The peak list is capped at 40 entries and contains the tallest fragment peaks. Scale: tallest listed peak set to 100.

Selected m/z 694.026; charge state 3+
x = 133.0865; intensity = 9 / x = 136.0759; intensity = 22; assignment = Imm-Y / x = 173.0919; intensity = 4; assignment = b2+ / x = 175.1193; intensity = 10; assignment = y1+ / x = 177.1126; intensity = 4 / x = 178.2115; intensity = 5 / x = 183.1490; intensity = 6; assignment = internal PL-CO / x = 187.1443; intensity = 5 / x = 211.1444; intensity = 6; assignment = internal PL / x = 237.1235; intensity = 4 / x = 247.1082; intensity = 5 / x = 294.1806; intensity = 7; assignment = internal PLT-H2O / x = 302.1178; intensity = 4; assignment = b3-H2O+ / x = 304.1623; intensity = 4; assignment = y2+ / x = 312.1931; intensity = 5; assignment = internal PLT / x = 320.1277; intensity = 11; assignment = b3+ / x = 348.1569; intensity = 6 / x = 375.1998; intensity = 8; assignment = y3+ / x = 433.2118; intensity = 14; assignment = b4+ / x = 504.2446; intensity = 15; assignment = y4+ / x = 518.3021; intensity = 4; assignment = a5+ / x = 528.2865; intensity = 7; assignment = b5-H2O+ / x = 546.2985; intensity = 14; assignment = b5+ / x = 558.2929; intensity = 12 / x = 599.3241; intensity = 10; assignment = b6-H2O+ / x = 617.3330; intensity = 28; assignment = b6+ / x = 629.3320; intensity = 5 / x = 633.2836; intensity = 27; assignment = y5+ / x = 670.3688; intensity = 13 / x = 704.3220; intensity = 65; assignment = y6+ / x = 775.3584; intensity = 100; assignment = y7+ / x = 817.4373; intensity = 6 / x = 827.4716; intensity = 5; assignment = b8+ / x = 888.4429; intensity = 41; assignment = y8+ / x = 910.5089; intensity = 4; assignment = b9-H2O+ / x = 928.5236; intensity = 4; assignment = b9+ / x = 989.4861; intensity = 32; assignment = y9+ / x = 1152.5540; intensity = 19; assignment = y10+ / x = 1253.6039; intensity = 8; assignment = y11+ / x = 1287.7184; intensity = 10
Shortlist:
1. ATM(+15.99)LLAPLTYTLAAEEAER (almost certain, 99%)
Modifications: oxidation on M3; Share of listed intensity explained: 85%; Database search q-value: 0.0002; Stretches of unproven order: A1-T2, P7-L8

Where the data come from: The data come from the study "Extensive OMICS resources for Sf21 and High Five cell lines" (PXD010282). Organisms in this study: Spodoptera frugiperda and Trichoplusia ni. Recorded for this sample: strain: High Five; material: cells; extract: tryptic peptides, high pH reversed-phase prefractionated; method: MaxQuant Andromeda peak list, HCD FTMS. The enzyme used for digestion was trypsin. Note that fragments of known charge are reported as if singly charged.